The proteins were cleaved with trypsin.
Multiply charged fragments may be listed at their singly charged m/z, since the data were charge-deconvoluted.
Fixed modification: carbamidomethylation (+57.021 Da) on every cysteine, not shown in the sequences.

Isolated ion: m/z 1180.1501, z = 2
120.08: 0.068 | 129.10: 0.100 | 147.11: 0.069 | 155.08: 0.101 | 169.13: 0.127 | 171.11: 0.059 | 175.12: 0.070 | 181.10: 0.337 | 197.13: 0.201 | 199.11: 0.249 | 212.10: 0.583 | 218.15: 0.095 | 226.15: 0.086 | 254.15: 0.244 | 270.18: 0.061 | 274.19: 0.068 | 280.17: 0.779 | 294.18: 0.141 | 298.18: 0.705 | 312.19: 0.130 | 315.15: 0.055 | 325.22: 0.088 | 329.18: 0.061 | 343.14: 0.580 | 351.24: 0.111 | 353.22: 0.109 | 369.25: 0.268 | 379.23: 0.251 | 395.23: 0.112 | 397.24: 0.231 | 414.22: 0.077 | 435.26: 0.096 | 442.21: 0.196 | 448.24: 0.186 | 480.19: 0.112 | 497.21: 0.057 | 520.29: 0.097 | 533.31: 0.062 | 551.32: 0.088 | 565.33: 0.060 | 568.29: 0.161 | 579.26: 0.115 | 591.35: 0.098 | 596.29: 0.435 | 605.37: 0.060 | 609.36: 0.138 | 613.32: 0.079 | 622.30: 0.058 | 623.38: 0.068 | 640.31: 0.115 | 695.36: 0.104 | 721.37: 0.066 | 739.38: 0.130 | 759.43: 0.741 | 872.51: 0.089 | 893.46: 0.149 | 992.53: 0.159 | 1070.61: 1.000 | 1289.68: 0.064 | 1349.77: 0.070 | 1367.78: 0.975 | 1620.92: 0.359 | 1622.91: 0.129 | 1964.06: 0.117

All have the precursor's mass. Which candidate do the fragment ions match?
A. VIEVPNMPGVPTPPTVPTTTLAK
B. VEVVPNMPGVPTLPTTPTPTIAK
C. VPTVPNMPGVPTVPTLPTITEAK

Answer: C

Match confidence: 99%
Annotation: 129.10 (y(1)-H2O), 147.11 (y(1)), 155.08 (int(PG)), 169.13 (a(2)), 171.11 (int(PT-CO)), 181.10 (int(PT-H2O)), 197.13 (b(2)), 199.11 (int(PT)), 212.10 (int(PN)), 218.15 (y(2)), 254.15 (int(PGV)), 270.18 (a(3)), 280.17 (b(3)-H2O), 294.18 (int(PTL-H2O)), 298.18 (b(3)), 312.19 (int(PTL)), 329.18 (y(3)-H2O), 343.14 (int(PNM)), 369.25 (a(4)), 379.23 (b(4)-H2O), 395.23 (int(PTVP)), 397.24 (b(4)), 442.21 (int(VPNM)), 448.24 (y(4)), 497.21 (int(PNMPG)), 551.32 (int(PGVPTV)), 596.29 (int(PNMPGV)), 609.36 (int(PTVPTL)), 613.32 (int(PTITEA)), 623.38 (int(PTLPTI)), 640.31 (int(PTVPNM)), 721.37 (b(7)-H2O), 739.38 (b(7)), 759.43 (y(7)), 872.51 (y(8)), 893.46 (b(9)), 992.53 (b(10)), 1070.61 (y(10)), 1349.77 (y(13)-H2O), 1367.78 (y(13)), 1620.92 (y(16))